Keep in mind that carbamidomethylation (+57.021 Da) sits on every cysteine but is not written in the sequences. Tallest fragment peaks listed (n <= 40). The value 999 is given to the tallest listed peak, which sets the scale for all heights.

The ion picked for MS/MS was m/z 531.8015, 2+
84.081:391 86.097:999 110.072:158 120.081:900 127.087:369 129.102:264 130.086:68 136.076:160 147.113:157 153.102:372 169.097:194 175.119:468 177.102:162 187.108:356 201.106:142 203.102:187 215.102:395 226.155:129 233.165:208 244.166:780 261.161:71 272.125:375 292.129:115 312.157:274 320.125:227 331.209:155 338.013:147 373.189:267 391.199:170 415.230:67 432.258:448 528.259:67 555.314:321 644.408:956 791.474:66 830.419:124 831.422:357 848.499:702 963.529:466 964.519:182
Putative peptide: VDGFLVTGVR, probability 99%
Mods: none
Chemical formula: C48H79N13O14
Matched intensity: 55%
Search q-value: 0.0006
Protein match: C1q domain-containing protein (DPMN_192709, A0A9D4BFD0)
Location: 115-124
Stretches of unproven order: L5-V6, G8-V9
Interpreted peaks:
84.081 391 unassigned
86.097 999 L/I immonium
110.072 158 unassigned
120.081 900 F immonium
127.087 369 unassigned
129.102 264 unassigned
130.086 68 unassigned
136.076 160 unassigned
147.113 157 unassigned
153.102 372 unassigned
169.097 194 unassigned
175.119 468 y1
177.102 162 unassigned
187.108 356 a2
201.106 142 unassigned
203.102 187 unassigned
215.102 395 b2
226.155 129 unassigned
233.165 208 internal FL-CO
244.166 780 unassigned
261.161 71 internal FL
272.125 375 b3
292.129 115 unassigned
312.157 274 unassigned
320.125 227 internal DGF
331.209 155 y3
338.013 147 unassigned
373.189 267 unassigned
391.199 170 unassigned
415.230 67 y4-NH3
432.258 448 y4
528.259 67 unassigned
555.314 321 unassigned
644.408 956 y6
791.474 66 y7
830.419 124 unassigned
831.422 357 unassigned
848.499 702 y8
963.529 466 y9
964.519 182 unassigned

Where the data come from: Organism(s): Dreissena polymorpha. The proteins had been digested by trypsin. Tandem mass spectra were obtained on Q Exactive HF.